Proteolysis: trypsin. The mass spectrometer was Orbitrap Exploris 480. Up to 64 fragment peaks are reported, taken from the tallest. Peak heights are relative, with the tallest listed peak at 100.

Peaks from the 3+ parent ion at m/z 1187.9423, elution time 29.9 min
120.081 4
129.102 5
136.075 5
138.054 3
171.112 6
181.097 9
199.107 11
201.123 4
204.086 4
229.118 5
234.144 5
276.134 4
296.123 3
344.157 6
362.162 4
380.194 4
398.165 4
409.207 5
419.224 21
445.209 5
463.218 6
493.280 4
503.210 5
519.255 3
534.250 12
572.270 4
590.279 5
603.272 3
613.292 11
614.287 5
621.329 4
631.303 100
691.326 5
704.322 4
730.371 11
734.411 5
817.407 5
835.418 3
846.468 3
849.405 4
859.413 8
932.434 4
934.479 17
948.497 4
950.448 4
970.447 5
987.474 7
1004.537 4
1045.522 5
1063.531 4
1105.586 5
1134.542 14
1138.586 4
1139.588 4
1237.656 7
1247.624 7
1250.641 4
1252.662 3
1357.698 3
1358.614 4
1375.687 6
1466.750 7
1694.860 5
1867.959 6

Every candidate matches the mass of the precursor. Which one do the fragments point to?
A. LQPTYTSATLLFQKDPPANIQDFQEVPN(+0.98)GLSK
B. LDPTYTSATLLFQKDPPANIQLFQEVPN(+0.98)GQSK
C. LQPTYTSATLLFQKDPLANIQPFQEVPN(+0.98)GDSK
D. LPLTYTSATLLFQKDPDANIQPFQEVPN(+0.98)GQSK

(B)
b and y ions that find a matching peak: 1 for A, 19 for B, 2 for C and 9 for D.

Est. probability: 0.98
Ions assigned: y2 = 234.144 | y4 = 419.224 | y5 = 534.250 | y6 = 631.303 | y7 = 730.371 | y8 = 859.413 | y9 = 987.474 | y10 = 1134.542 | y11 = 1247.624 | y12 = 1375.687 | y17 = 1867.959 | y17^2+ = 934.479 | b2 = 229.118 | b5 = 590.279 | b6 = 691.326 | b8 = 849.405 | b9 = 950.448 | b10 = 1063.531 | b15 = 1694.860 | y1-H2O = 129.102 | y6-H2O = 613.292 | y9-NH3 = 970.447 | b4-H2O = 409.207 | b5-H2O = 572.270 | b9-H2O = 932.434 | b10-H2O = 1045.522 | a2 = 201.123 | int. PT-CO = 171.112 | int. PT-H2O = 181.097 | int. PT = 199.107 | int. FQ = 276.134 | int. PPAN = 380.194 | int. PN(+0.98)GQ = 398.165 | int. PTYT = 463.218 | int. FQKD = 519.255 | Imm-F = 120.081 | Imm-Y = 136.075